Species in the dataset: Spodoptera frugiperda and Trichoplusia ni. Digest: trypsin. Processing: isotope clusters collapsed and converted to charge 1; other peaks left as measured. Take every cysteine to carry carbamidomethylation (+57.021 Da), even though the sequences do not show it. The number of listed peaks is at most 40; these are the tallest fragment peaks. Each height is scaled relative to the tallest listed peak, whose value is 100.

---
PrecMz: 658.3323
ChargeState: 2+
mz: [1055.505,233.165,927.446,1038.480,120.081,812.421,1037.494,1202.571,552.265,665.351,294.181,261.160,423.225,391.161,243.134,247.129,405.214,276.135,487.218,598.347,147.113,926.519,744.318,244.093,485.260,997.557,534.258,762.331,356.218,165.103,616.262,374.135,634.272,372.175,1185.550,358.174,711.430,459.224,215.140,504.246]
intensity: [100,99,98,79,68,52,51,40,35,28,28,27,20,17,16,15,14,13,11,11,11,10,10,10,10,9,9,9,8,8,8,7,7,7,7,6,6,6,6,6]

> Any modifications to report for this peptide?
Nope.

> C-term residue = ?
Lysine [K].

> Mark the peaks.
immonium F at 120.081, y1 at 147.113, LE-CO internal at 215.140, a2 at 233.165, LE internal at 243.134, QD internal at 244.093, b2 at 261.160, FQ internal at 276.135, y2 at 294.181, LEE internal at 372.175, FQD internal at 391.161, y3-H2O at 405.214, y3 at 423.225, b4-NH3 at 487.218, b4 at 504.246, y4-H2O at 534.258, y4 at 552.265, y5 at 665.351, y6 at 812.421, y7 at 927.446, y8-H2O at 1037.494, y8-NH3 at 1038.480, y8 at 1055.505, y9-NH3 at 1185.550, y9 at 1202.571

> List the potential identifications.
LFQDFLEEFK (confident)

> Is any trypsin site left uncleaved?
None were missed.

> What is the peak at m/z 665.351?
The peak at m/z 665.351 is y5: the last 5 residues (LEEFK), charge 1+.